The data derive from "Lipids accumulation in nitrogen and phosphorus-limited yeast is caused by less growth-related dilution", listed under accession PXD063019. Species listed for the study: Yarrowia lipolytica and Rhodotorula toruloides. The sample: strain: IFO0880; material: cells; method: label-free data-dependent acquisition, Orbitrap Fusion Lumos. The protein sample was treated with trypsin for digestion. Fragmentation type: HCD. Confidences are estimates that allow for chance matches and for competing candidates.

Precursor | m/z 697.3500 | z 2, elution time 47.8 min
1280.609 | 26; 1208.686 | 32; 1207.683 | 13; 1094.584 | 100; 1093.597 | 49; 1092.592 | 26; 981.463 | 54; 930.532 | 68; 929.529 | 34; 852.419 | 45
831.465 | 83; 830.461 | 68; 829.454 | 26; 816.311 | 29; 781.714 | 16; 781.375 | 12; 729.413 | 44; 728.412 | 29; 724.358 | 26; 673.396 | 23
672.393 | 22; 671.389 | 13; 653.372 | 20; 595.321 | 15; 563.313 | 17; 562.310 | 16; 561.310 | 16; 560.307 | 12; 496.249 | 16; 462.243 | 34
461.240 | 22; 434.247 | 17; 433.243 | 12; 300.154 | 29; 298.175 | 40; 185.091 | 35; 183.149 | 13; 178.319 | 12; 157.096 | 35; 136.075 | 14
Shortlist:
* IGELEQEVSYAR (firm)
Elemental formula: C60H96N16O22; Theoretical neutral mass: 1392.6885 Da; Precursor mass error: -2.2 ppm; Cleavages seen: 7 of 11; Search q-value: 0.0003; Stretches of unproven order: G2-E3, S9-R12
Fragment assignments: 496.249 [y4]; 595.321 [y5]; 724.358 [y6]; 852.419 [y7]; 981.463 [y8]; 1280.609 [y11]; 300.154 [b3]; 781.375 [b7-H2O]; 136.075 [imm(Y)]